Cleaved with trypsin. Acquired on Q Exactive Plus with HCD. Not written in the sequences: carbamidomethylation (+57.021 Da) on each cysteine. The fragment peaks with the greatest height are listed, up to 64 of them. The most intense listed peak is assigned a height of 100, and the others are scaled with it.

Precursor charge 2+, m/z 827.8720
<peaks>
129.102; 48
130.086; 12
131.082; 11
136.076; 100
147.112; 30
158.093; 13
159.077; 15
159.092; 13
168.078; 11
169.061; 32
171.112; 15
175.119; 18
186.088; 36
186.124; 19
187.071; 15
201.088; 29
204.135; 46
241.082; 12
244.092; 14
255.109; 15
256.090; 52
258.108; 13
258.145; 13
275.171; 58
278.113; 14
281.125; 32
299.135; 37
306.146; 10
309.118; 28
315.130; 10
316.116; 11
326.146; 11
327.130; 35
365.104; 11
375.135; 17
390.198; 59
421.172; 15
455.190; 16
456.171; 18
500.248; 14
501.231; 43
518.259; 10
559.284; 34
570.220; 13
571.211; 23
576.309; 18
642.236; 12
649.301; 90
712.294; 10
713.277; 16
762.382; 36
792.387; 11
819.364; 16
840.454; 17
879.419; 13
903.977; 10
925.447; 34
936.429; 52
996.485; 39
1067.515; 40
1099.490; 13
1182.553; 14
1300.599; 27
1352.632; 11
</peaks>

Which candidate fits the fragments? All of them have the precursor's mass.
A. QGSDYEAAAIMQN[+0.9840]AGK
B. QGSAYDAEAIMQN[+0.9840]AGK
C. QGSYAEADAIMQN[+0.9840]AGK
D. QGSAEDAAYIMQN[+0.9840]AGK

Candidate D.

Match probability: 99%
Annotated peaks:
147.112	y1
204.135	y2
275.171	y3
390.198	y4
518.259	y5
649.301	y6
762.382	y7
925.447	y8
996.485	y9
1067.515	y10
1182.553	y11
186.088	b2
129.102	y1-H2O
130.086	y1-NH3
186.124	y2-H2O
258.145	y3-NH3
501.231	y5-NH3
168.078	b2-H2O
169.061	b2-NH3
255.109	b3-H2O
256.090	b3-NH3
326.146	b4-H2O
327.130	b4-NH3
455.190	b5-H2O
456.171	b5-NH3
570.220	b6-H2O
642.236	b7-NH3
712.294	b8-H2O
713.277	b8-NH3
158.093	a2
819.364	parent-NH3^2+
131.082	internal SA-CO
159.077	internal SA
187.071	internal DA
201.088	internal AE
244.092	internal QN[+0.9840]
258.108	internal DAA
306.146	internal AAY
315.130	internal QN[+0.9840]A
316.116	internal AED
375.135	internal MQN[+0.9840]
421.172	internal DAAY
136.076	Y immonium